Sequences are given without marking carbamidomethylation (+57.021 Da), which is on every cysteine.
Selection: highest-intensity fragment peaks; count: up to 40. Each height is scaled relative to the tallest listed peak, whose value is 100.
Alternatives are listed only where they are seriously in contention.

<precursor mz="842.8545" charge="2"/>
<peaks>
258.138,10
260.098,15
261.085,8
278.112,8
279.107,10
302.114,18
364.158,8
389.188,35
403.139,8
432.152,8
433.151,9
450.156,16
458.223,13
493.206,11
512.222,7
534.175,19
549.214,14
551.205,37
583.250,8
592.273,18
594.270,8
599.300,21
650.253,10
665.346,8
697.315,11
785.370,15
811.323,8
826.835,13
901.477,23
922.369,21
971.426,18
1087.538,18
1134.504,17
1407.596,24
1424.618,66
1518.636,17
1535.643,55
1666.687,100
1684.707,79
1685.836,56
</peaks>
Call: SGIMCTIHAYTGDQM (0.99)
Modified residues: only the fixed ones | Error: -6.6 ppm | Matched intensity: 46% | Order not fixed by the main ion series: S1-I3, H8-A9, G12-D13
Assigned peaks: precursor (1684.707); b14 (1535.643); y5 (551.205); b4 (389.188); b13 (1407.596); y8 (922.369); y5-NH3 (534.175); b9 (971.426); b10 (1134.504); b14-NH3 (1518.636); y4 (450.156); b5 (549.214); b6 (650.253); b3 (258.138); y4-H2O (432.152); y2-NH3 (261.085); y2 (278.112); int CTIH (512.222)

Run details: The peptides come from proteins digested with trypsin.